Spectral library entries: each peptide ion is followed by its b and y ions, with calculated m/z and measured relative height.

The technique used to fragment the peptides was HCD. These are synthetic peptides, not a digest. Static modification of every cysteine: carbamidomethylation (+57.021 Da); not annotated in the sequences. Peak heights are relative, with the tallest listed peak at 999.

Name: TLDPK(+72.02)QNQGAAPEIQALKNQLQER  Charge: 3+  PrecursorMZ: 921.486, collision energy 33
mz=175.119; height=942; assignment=y1
mz=215.139; height=237; assignment=b2
mz=330.166; height=159; assignment=b3
mz=427.219; height=141; assignment=b4
mz=997.495; height=999; assignment=b8

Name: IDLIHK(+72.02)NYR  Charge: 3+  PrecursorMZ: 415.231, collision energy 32
mz=175.119; height=167; assignment=y1
mz=229.118; height=587; assignment=b2
mz=338.182; height=75; assignment=y2
mz=342.202; height=64; assignment=b3
mz=395.204; height=999; assignment=y5(2+)
mz=451.746; height=338; assignment=y6(2+)
mz=508.288; height=257; assignment=y7(2+)
mz=535.287; height=7; assignment=b8(2+)
mz=565.801; height=739; assignment=y8(2+)
mz=652.341; height=405; assignment=y4
mz=789.400; height=571; assignment=y5
mz=902.484; height=123; assignment=y6

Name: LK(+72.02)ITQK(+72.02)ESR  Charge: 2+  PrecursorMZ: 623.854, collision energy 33
mz=175.119; height=59; assignment=y1
mz=262.151; height=70; assignment=y2
mz=314.207; height=436; assignment=b2
mz=360.188; height=8; assignment=y5(2+)
mz=391.194; height=45; assignment=y3
mz=410.712; height=7; assignment=y6(2+)
mz=427.292; height=42; assignment=b3
mz=528.339; height=6; assignment=b4
mz=567.312; height=24; assignment=y8(2+)
mz=591.310; height=85; assignment=y4
mz=719.368; height=104; assignment=y5
mz=820.416; height=683; assignment=y6
mz=856.514; height=12; assignment=b6
mz=933.500; height=999; assignment=y7
mz=1133.616; height=76; assignment=y8

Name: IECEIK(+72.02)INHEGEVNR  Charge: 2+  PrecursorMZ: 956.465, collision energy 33
mz=175.119; height=602; assignment=y1
mz=289.162; height=157; assignment=y2
mz=574.294; height=487; assignment=y5
mz=703.337; height=400; assignment=y6
mz=840.396; height=282; assignment=y7
mz=954.439; height=989; assignment=y8
mz=1067.523; height=999; assignment=y9
mz=1267.639; height=708; assignment=y10
mz=1380.723; height=174; assignment=y11

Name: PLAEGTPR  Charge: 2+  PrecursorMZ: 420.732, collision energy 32
mz=175.119; height=164; assignment=y1
mz=211.144; height=330; assignment=b2
mz=272.172; height=34; assignment=y2
mz=282.181; height=100; assignment=b3
mz=315.664; height=3; assignment=y6(2+)
mz=372.206; height=10; assignment=y7(2+)
mz=373.219; height=5; assignment=y3
mz=411.224; height=58; assignment=b4
mz=430.241; height=185; assignment=y4
mz=468.245; height=3; assignment=b5
mz=559.283; height=270; assignment=y5
mz=569.293; height=7; assignment=b6
mz=630.321; height=999; assignment=y6
mz=743.405; height=410; assignment=y7

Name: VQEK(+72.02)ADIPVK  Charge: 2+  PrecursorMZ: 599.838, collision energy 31
mz=147.113; height=469; assignment=y1
mz=228.134; height=659; assignment=b2
mz=246.181; height=65; assignment=y2
mz=286.176; height=11; assignment=y5(2+)
mz=343.234; height=999; assignment=y3
mz=357.177; height=156; assignment=b3
mz=372.182; height=4; assignment=b6(2+)
mz=421.753; height=24; assignment=y7(2+)
mz=456.318; height=373; assignment=y4
mz=526.785; height=18; assignment=b9(2+)
mz=550.303; height=97; assignment=y9(2+)
mz=571.345; height=95; assignment=y5
mz=642.382; height=259; assignment=y6
mz=743.357; height=42; assignment=b6
mz=842.498; height=247; assignment=y7
mz=856.441; height=15; assignment=b7
mz=971.541; height=544; assignment=y8
mz=1052.562; height=5; assignment=b9
mz=1099.599; height=15; assignment=y9

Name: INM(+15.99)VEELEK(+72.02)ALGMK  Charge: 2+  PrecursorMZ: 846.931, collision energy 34
mz=147.113; height=999; assignment=y1
mz=228.134; height=893; assignment=b2
mz=335.175; height=421; assignment=y3
mz=375.170; height=555; assignment=b3
mz=448.259; height=470; assignment=y4
mz=519.296; height=254; assignment=y5
mz=719.412; height=185; assignment=y6
mz=848.455; height=230; assignment=y7
mz=961.539; height=283; assignment=y8
mz=1090.581; height=282; assignment=y9
mz=1219.624; height=970; assignment=y10
mz=1318.692; height=404; assignment=y11

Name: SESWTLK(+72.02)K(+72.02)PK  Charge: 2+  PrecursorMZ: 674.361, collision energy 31
mz=147.113; height=434; assignment=y1
mz=217.082; height=970; assignment=b2
mz=244.166; height=569; assignment=y2
mz=304.114; height=382; assignment=b3
mz=429.768; height=16; assignment=y6(2+)
mz=444.282; height=492; assignment=y3
mz=522.808; height=70; assignment=y7(2+)
mz=552.782; height=53; assignment=b8(2+)
mz=566.324; height=35; assignment=y8(2+)
mz=591.241; height=76; assignment=b5
mz=644.398; height=765; assignment=y4
mz=704.325; height=18; assignment=b6
mz=757.482; height=481; assignment=y5
mz=858.529; height=999; assignment=y6
mz=904.441; height=5; assignment=b7
mz=1044.609; height=304; assignment=y7
mz=1104.557; height=17; assignment=b8
mz=1131.641; height=187; assignment=y8

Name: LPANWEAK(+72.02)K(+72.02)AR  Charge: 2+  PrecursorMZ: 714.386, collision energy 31
mz=175.119; height=383; assignment=y1
mz=211.144; height=388; assignment=b2
mz=246.156; height=190; assignment=y2
mz=282.181; height=159; assignment=b3
mz=396.224; height=156; assignment=b4
mz=446.272; height=312; assignment=y3
mz=491.753; height=138; assignment=b8(2+)
mz=582.303; height=43; assignment=b5
mz=609.317; height=26; assignment=y9(2+)
mz=646.388; height=191; assignment=y4
mz=657.844; height=999; assignment=y10(2+)
mz=711.346; height=52; assignment=b6
mz=717.425; height=468; assignment=y5
mz=782.383; height=10; assignment=b7
mz=846.468; height=813; assignment=y6
mz=982.499; height=144; assignment=b8
mz=1032.547; height=469; assignment=y7
mz=1146.590; height=415; assignment=y8
mz=1217.627; height=489; assignment=y9
mz=1314.680; height=87; assignment=y10

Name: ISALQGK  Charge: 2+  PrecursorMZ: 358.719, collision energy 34
mz=147.113; height=38; assignment=y1
mz=201.123; height=78; assignment=b2
mz=204.134; height=3; assignment=y2
mz=272.160; height=16; assignment=b3
mz=385.245; height=5; assignment=b4
mz=516.314; height=377; assignment=y5
mz=570.325; height=3; assignment=b6
mz=603.346; height=999; assignment=y6

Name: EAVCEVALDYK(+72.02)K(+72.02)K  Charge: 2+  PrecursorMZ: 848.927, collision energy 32
mz=147.113; height=999; assignment=y1
mz=201.087; height=658; assignment=b2
mz=300.155; height=203; assignment=b3
mz=347.229; height=622; assignment=y2
mz=505.282; height=82; assignment=y7(2+)
mz=547.345; height=150; assignment=y3
mz=619.337; height=35; assignment=y9(2+)
mz=710.408; height=619; assignment=y4
mz=759.334; height=21; assignment=b7
mz=825.435; height=709; assignment=y5
mz=938.519; height=309; assignment=y6
mz=1009.556; height=878; assignment=y7
mz=1108.625; height=440; assignment=y8
mz=1150.509; height=57; assignment=b10
mz=1237.667; height=180; assignment=y9

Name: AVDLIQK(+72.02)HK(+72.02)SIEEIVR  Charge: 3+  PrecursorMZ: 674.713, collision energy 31
mz=171.113; height=832; assignment=b2
mz=175.119; height=245; assignment=y1
mz=274.187; height=62; assignment=y2
mz=286.140; height=911; assignment=b3
mz=387.271; height=129; assignment=y3
mz=399.224; height=157; assignment=b4
mz=512.308; height=40; assignment=b5
mz=516.314; height=118; assignment=y4
mz=589.332; height=9; assignment=b9(2+)
mz=591.828; height=301; assignment=y9(2+)
mz=632.848; height=13; assignment=b10(2+)
mz=645.357; height=262; assignment=y5
mz=691.886; height=259; assignment=y10(2+)
mz=755.915; height=250; assignment=y11(2+)
mz=758.441; height=170; assignment=y6
mz=812.457; height=536; assignment=y12(2+)
mz=818.433; height=4; assignment=b13(2+)
mz=845.473; height=424; assignment=y7
mz=868.999; height=259; assignment=y13(2+)
mz=926.512; height=999; assignment=y14(2+)
mz=976.047; height=50; assignment=y15(2+)
mz=977.541; height=36; assignment=b8
mz=1045.589; height=345; assignment=y8
mz=1182.648; height=311; assignment=y9
mz=1382.764; height=150; assignment=y10
mz=1510.822; height=50; assignment=y11

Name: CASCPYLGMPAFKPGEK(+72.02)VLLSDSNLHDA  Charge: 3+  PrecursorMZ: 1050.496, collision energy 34
mz=342.141; height=999; assignment=y3
mz=656.300; height=371; assignment=y6
mz=858.359; height=540; assignment=y8
mz=1055.544; height=296; assignment=y19(2+)
mz=1084.527; height=330; assignment=y10
mz=1666.828; height=636; assignment=y15